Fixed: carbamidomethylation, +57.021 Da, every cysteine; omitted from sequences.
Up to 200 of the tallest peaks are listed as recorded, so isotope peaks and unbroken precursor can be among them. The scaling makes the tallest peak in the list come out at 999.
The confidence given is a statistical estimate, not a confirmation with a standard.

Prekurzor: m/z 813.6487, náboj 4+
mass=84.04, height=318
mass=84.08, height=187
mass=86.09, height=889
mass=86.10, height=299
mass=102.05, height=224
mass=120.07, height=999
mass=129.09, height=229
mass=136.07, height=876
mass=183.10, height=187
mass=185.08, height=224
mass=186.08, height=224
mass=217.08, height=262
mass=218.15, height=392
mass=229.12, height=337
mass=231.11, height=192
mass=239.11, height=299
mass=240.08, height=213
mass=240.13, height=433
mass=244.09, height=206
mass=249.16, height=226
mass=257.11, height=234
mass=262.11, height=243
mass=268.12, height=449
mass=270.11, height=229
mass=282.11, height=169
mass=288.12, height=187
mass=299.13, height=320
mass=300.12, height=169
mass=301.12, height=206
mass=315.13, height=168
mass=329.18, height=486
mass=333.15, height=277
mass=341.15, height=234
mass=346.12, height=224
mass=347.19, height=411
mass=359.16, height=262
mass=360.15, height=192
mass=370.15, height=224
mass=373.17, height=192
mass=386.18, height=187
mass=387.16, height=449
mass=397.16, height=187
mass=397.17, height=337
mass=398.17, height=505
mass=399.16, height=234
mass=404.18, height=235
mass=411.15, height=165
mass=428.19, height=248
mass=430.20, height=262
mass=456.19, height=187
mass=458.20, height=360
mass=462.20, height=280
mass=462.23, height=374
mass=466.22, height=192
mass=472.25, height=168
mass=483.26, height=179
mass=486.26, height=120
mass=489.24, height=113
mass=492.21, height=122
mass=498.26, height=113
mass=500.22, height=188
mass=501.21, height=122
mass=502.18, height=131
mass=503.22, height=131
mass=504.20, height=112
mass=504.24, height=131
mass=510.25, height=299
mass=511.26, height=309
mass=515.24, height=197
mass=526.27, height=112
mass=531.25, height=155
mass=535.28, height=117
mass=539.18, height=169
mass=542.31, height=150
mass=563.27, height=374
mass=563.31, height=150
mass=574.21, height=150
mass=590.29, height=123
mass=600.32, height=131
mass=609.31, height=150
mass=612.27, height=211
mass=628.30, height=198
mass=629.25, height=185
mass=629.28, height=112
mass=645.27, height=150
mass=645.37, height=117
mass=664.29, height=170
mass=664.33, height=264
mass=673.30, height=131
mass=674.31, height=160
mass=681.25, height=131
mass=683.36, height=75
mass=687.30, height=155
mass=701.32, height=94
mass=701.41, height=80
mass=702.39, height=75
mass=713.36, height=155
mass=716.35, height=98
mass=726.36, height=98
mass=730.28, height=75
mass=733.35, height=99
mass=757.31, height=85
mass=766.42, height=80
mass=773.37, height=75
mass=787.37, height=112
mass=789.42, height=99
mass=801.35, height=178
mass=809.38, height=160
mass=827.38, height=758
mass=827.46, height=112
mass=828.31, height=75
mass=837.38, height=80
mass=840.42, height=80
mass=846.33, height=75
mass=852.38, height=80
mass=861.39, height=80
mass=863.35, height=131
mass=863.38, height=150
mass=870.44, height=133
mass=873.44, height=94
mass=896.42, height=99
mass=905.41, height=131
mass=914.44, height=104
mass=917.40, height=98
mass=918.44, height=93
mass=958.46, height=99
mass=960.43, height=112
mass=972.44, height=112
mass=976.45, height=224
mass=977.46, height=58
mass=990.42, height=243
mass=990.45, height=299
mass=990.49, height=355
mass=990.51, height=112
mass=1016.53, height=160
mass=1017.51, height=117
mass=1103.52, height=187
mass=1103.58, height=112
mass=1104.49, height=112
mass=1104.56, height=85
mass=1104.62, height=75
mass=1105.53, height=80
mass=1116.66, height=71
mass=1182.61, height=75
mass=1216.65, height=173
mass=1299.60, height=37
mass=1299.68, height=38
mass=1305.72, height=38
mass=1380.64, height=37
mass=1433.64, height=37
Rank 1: AAFNADTDGLAGIQQFAGDATLLYYTTDEAK (confidence 90%)
PTMs: none | Molecular formula: C144H215N35O51 | Calculated mass: 3250.5306 Da | From protein: 1,4-dihydroxy-2-naphthoyl-CoA synthase (menB, P23966)
Peak labels: 86.10 -> imm(L/I); 218.15 -> y2+; 329.18 -> y3-H2O+; 347.19 -> y3+; 386.18 -> b4-H2O+; 387.16 -> b4-NH3+; 458.20 -> b5-NH3+; 563.27 -> y5+; 673.30 -> b7-H2O+; 809.38 -> precursor-NH3++++; 827.38 -> y7+; 846.33 -> b9-NH3+; 863.35 -> b9+; 972.44 -> y8-H2O+; 976.45 -> b10+; 977.46 -> b10+ 13C; 990.45 -> y8+; 1103.52 -> y9+; 1104.49 -> b12+; 1380.64 -> y26-NH3++

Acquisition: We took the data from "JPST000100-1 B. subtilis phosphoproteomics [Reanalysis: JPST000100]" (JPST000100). Source organism: Bacillus subtilis. Experimental condition: extract: phosphopeptide enrichment. The sample was digested using trypsin. Instrument of acquisition: TripleTOF 5600.